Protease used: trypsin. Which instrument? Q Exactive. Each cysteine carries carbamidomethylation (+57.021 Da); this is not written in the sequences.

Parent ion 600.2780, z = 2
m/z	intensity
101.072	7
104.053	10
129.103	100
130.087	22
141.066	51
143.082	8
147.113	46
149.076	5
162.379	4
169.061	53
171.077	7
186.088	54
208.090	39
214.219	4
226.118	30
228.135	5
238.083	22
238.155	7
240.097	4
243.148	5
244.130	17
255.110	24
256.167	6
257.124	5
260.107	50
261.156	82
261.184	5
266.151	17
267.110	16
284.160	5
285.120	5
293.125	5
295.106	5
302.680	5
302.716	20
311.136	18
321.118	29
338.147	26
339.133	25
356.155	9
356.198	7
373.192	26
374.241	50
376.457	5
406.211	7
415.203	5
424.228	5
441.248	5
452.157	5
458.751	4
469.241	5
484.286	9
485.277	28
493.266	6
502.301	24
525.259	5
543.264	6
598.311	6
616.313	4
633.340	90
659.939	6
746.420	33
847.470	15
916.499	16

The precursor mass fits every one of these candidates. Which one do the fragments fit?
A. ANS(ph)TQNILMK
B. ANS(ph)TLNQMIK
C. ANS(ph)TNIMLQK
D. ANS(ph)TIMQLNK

Pick D, ANS(ph)TIMQLNK.

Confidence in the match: 0.98
What each peak is: 101.07 (immonium Q), 104.05 (immonium M), 129.10 (y1-H2O), 130.09 (y1-NH3), 147.11 (y1), 169.06 (b2-NH3), 186.09 (b2), 228.14 (int. LN), 243.15 (y2-H2O), 244.13 (y2-NH3), 255.11 (b3-H3PO4), 260.11 (int. MQ), 261.16 (y2), 356.16 (b4-H3PO4), 373.19 (int. IMQ), 374.24 (y3), 458.75 (y8-H3PO4²⁺), 469.24 (b5-H3PO4), 484.29 (y4-H2O), 485.28 (y4-NH3), 502.30 (y4), 616.31 (y5-NH3), 633.34 (y5), 746.42 (y6), 847.47 (y7), 916.50 (y8-H3PO4)